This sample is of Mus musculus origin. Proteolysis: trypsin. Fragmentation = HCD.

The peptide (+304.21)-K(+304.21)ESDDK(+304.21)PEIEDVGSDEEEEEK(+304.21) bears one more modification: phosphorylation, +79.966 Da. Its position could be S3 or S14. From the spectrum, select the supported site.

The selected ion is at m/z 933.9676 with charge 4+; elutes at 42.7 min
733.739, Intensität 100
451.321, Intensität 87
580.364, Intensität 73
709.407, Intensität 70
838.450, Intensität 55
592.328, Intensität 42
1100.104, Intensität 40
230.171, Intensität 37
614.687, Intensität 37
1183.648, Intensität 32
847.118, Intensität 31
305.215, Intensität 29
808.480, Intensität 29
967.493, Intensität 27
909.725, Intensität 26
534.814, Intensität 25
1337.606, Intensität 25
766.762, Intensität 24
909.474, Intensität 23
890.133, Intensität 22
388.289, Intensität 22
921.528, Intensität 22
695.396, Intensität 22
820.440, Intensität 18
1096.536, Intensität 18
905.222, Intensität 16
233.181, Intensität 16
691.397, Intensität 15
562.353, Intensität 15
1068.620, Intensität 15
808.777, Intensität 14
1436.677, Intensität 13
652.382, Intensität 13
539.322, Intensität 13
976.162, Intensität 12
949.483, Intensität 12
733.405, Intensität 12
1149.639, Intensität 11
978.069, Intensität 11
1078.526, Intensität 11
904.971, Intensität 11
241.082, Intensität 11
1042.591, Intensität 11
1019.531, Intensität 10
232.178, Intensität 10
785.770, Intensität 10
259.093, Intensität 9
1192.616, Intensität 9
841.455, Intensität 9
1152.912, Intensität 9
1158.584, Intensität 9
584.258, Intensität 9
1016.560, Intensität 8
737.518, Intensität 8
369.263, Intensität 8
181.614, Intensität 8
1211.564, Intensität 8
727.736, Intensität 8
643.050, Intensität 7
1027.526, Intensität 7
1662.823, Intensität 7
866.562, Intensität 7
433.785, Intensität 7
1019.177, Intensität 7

The site is S14, that is, (+304.21)-K(+304.21)ESDDK(+304.21)PEIEDVGS(+79.97)DEEEEEK(+304.21). b5^2 at 592.328, b11^3 at 733.739 and b11^2 at 1100.104 can be explained by S14 but not by S3.

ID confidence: 99%
Matched peaks: 451.321 y1 +K(+304.21), 580.364 y2 +E, 709.407 y3 +E, 838.450 y4 +E, 967.493 y5 +E, 1096.536 y6 +E, 1211.564 y7 +D, 737.518 b1 +(+304.21)-K(+304.21), 369.263 b1^2, 866.562 b2 +E, 433.785 b2^2, 1068.620 b4 +SD, 534.814 b4^2, 1183.648 b5 +D, 592.328 b5^2, 808.480 b6^2 +K(+304.21), 539.322 b6^3, 921.528 b8^2 +PE, 614.687 b8^3, 978.069 b9^2 +I, 652.382 b9^3, 1042.591 b10^2 +E, 695.396 b10^3, 1100.104 b11^2 +D, 733.739 b11^3, 1149.639 b12^2 +V, 766.762 b12^3, 785.770 b13^3 +G, 562.353 y2-18, 691.397 y3-18, 820.440 y4-18, 949.483 y5-18, 1078.526 y6-18, 1337.606 y9-98, 1436.677 y10-98, 909.474 parent-98^4, 241.082 int EE-18, 259.093 int EE, 584.258 int PEIED, 305.215 cleaved tag, 909.725 parent-98^4 M+1